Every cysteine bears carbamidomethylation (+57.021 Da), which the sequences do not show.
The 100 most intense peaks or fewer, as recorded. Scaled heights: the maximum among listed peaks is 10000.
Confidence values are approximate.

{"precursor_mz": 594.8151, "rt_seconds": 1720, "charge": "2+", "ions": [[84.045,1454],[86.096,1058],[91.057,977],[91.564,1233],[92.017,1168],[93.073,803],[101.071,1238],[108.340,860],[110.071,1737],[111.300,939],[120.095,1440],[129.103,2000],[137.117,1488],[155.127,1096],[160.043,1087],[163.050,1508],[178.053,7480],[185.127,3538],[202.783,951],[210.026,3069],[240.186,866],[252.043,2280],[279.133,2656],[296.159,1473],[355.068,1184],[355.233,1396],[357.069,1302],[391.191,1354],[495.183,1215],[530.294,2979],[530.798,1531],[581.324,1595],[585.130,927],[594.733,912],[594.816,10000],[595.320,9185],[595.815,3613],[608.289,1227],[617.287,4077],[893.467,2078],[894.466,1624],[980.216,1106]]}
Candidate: ER(+10.01)PSQPEGLR(+10.01) - near certain, 99%
Elemental formula: C36[13C]12H81N9[15N]8O17; Monoisotopic mass: 1187.6162 Da; Backbone bonds with an ion: 5 of 9
Matched peaks: 185.127 (y1); 355.233 (y3); 581.324 (y5); 893.467 (y8); 530.294 (y9^2); 296.159 (b2); 279.133 (b2-NH3); 594.816 (prec^2); 84.045 (Imm-E-H2O); 86.096 (Imm-L/I); 101.071 (Imm-Q); 530.798 (y9^2 iso1); 595.320 (prec^2 iso1); 894.466 (y8 iso1)

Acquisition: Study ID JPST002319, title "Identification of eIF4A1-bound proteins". The sample was obtained from Homo sapiens. The sample: strain: HEK293; material: cells; extract: streptavidin pulldown; silac mix: light naive cells vs heavy SBP-tagged eIF4A1-expressing cells. Protease for the digest: trypsin. Data were collected on Q Exactive.